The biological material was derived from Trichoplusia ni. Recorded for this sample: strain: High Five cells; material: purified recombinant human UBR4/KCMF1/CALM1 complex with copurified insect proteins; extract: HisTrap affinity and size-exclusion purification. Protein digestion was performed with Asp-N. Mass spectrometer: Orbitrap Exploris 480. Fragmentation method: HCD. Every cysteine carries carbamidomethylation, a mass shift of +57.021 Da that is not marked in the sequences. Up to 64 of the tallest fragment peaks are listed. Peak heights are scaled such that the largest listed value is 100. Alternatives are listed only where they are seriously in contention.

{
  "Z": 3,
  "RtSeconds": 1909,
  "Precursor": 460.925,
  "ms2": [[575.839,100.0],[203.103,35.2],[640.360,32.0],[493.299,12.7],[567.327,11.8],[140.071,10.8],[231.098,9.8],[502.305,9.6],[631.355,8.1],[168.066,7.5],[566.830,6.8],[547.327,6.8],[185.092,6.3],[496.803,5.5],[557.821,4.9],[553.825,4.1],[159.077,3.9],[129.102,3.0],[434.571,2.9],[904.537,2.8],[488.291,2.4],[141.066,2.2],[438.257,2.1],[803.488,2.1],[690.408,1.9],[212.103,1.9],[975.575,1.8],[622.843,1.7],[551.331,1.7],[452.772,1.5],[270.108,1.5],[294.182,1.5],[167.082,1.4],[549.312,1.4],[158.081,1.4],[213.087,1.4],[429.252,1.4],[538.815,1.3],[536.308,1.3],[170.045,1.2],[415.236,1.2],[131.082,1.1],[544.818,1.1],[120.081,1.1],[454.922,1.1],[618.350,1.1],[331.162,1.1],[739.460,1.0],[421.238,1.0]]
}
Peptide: TEGTATIRTRKF
Match probability: 99%
Mods: none | Molecular formula: C59H101N19O19 | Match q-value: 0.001 | Source protein: 40S ribosomal protein S24 (LOC113494829, A0A7E5VLP1) | Location: 2-13 | Peptide ends: one end was not made by the enzyme
Peak labels: 294.182: y2 +KF, 551.331: y4 +TR, 496.803: y8++, 547.327: y9++ +T, 575.839: y10++ +G, 640.360: y11++ +E, 231.098: b2 +TE, 690.408: y5-NH3, 803.488: y6-NH3, 904.537: y7-NH3, 452.772: y7-NH3++, 975.575: y8-NH3, 488.291: y8-NH3++, 538.815: y9-NH3++, 566.830: y10-H2O++, 567.327: y10-NH3++, 631.355: y11-H2O++, 213.087: b2-H2O, 270.108: b3-H2O, 203.103: a2, 454.922: p-H2O+++, 131.082: internal-GT-CO, 141.066: internal-GT-H2O, 159.077: internal-GT, 331.162: internal-GTAT, 120.081: imm. F